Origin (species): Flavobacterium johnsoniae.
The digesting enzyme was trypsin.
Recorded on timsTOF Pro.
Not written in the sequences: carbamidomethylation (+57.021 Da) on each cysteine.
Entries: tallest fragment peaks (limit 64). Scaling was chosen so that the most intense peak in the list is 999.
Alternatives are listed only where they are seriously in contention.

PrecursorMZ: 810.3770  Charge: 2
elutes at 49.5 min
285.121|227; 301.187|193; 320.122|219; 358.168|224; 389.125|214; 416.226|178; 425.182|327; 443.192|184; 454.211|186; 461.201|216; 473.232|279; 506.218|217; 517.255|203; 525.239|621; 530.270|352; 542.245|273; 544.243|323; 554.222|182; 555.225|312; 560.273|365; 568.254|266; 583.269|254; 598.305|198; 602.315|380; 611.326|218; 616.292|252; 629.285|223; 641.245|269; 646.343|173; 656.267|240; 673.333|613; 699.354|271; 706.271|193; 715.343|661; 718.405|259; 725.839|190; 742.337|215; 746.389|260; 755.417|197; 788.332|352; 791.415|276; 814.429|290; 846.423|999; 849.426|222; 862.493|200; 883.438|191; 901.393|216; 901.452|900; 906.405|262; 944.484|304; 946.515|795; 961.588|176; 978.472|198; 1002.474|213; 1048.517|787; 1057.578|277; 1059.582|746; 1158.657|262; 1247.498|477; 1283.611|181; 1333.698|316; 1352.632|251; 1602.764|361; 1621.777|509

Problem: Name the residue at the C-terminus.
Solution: That is histidine (H).

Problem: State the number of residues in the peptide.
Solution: 14 amino acid residues.

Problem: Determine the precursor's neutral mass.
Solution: Take the m/z, subtract 1.00728, multiply what remains by 2, and you get 1618.739 Da.

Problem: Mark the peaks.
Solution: y3 +LFH (416.226); y4 +N (530.270); y6 +NA (715.343); y7 +V (814.429); y8 +S (901.452); y9 +F (1048.517); y10++ +F (598.305); y8-H2O (883.438); y12-NH3 (1352.632); b3-H2O (320.122); b5-H2O (554.222); b7-H2O (788.332)

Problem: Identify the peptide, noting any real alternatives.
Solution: YSSSFFSVNANLFH
Certainty: near certain

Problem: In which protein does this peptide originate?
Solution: Outer membrane receptor proteins, mostly Fe transport (SAMN05444388_101690, A0A1M5H4G5), residues 685 to 698.